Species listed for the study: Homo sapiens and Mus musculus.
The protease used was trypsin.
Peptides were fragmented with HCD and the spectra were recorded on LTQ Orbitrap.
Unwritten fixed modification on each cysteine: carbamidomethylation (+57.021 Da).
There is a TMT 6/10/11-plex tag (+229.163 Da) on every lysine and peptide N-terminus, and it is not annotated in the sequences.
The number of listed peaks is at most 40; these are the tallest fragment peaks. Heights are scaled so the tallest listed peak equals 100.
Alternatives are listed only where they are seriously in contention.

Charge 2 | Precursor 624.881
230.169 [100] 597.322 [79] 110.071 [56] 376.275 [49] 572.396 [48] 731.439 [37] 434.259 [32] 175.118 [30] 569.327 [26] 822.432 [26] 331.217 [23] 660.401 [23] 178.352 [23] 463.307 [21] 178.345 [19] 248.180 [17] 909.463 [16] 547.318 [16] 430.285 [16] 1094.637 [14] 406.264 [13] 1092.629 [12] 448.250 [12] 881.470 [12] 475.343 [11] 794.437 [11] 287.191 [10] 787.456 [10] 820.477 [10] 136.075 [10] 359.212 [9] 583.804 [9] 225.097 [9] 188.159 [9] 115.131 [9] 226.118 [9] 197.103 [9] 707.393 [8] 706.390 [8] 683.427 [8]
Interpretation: TVLGADSK, good, 90%
Monoisotopic mass: 1247.7491 Da
Share of listed intensity explained: 25%
Bonds covered: 5 of 7
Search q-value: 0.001
Protein: Holliday junction recognition protein (HJURP, Q8NCD3)
Protein positions: 108-115
Measured neutral mass: 1247.747 Da
Peak labels: 230.17 [intact tag], 331.22 [b1], 376.28 [y1], 430.29 [b2], 463.31 [y2], 706.39 [y5]
Likely co-fragmented peptide: GFYPQSHQEPVK/3 at m/z 625.68, with 434.26 [b2], 475.34 [y2], 572.40 [y3], 597.32 [b3], 822.43 [b5], 909.46 [b6]